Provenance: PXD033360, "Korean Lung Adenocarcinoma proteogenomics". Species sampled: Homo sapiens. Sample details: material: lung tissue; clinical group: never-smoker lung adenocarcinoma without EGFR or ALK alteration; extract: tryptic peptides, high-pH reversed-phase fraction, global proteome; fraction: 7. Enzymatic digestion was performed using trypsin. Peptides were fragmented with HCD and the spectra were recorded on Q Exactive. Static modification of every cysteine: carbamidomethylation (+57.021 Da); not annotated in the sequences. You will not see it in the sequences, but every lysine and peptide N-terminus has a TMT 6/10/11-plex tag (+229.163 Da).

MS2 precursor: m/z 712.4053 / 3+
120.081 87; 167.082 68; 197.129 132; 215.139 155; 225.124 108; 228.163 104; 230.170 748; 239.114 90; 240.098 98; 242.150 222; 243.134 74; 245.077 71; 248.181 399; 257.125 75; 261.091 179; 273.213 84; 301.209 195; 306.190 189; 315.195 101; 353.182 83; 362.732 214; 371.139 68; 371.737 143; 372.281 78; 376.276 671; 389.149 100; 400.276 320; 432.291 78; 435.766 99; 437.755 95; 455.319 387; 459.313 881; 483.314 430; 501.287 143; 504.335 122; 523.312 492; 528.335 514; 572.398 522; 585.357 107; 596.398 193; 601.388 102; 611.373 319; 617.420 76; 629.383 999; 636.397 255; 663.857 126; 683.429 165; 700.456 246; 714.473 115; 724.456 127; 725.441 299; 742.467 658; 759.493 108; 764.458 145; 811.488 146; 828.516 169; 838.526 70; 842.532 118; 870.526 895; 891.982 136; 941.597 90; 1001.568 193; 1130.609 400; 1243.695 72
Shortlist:
#1 AVQTLQMELQQIM(ox)K (firm, 99%)
PTMs: oxidation on M13
Chemical formula: C87[13C]8H165N21[15N]2O27S2
Theoretical neutral mass: 2134.1896 Da
Precursor error: +2.1 ppm
Cleavages seen: 13 of 13
Source protein: Glutamine--fructose-6-phosphate aminotransferase [isomerizing] 1 (GFPT1, Q06210)
Location: 323-336
Organism: Homo sapiens
Annotation:
197.129 → int(TL-18)
215.139 → int(TL)
225.124 → int(EL-18)
230.170 → intact tag
242.150 → int(LQ)
243.134 → int(EL)
257.125 → int(QQ)
261.091 → int(ME)
273.213 → a1
301.209 → b1
371.139 → int(QME-18)
372.281 → a2
376.276 → y1
389.149 → int(QME)
400.276 → b2
459.313 → y2-64
523.312 → y2
528.335 → b3
572.398 → y3-64
601.388 → a4
611.373 → b4-18
629.383 → b4
636.397 → y3
700.456 → y4-64
714.473 → a5
724.456 → b5-18
725.441 → b5-17
742.467 → b5
764.458 → y4
828.516 → y5-64
842.532 → a6
870.526 → b6
941.597 → y6-64
1001.568 → b7
1130.609 → b8
1243.695 → b9